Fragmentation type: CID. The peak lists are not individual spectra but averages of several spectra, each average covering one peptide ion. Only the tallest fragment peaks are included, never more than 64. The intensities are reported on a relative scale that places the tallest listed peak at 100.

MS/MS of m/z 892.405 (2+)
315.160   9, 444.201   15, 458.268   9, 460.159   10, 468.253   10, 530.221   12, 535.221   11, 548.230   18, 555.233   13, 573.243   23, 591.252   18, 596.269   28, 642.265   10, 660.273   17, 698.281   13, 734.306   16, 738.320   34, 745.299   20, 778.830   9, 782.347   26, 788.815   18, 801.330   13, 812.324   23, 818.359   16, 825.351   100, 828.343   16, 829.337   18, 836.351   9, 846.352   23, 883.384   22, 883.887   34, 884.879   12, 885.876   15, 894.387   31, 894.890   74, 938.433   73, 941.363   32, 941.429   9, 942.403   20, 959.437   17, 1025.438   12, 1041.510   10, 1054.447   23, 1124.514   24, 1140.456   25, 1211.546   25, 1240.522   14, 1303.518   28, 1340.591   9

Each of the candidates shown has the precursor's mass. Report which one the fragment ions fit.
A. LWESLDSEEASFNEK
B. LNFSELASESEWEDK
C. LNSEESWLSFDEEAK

Choice C, LNSEESWLSFDEEAK.

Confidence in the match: 99%
Fragment assignments:
y7 825.35
y8 938.43
y6 738.32
precursor-NH3++ 883.89
y10 1211.55
y9 1124.51
b7 846.35
b5 573.24
precursor-H2O++ 883.38
b8-NH3 942.40
y5 591.25
b7-NH3 829.34
b8 959.44
b6 660.27
a7 818.36
b7-H2O 828.34
b4 444.20
b5-H2O 555.23
int(NSEE) 460.16
b6-H2O 642.27
b3 315.16
y13++ 778.83
y11 1340.59
b8-H2O 941.43